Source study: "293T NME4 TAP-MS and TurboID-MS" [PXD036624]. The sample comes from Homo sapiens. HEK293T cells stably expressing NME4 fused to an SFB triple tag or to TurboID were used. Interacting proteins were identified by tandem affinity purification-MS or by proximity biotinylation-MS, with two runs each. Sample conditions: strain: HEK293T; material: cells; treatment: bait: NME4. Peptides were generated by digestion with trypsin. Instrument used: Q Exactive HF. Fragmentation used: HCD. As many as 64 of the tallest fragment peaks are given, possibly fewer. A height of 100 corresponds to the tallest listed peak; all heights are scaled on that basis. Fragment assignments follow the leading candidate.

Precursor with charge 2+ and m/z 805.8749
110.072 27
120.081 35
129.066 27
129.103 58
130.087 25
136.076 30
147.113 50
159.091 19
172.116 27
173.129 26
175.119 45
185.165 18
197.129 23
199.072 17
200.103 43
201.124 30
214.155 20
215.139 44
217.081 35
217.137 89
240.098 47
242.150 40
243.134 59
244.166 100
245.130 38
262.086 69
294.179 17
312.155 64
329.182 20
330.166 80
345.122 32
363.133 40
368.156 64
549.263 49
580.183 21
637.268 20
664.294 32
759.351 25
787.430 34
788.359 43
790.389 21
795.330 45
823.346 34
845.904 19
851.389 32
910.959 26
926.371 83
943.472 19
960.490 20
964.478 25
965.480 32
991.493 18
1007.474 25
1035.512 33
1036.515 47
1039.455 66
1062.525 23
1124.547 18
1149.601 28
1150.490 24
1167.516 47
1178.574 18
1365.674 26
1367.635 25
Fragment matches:
129.103	y1-H2O
130.087	y1-NH3
147.113	y1
159.091	Imm-W
244.166	y2
262.086	b2
345.122	b3-H2O
363.133	b3
637.268	y5
759.351	y6-CH4SO
823.346	y6
943.472	y8-CH4SO
1007.474	y8
Best hit: M(+15.99)NTLQAIWMM(+15.99)DPK (55%) or M(+15.99)NTLQAIWM(+15.99)MDPK (45%)
The fragments leave the site open.
Protein match: Heat shock protein 75 kDa, mitochondrial (TRAP1, Q12931)
Position in protein: 292-304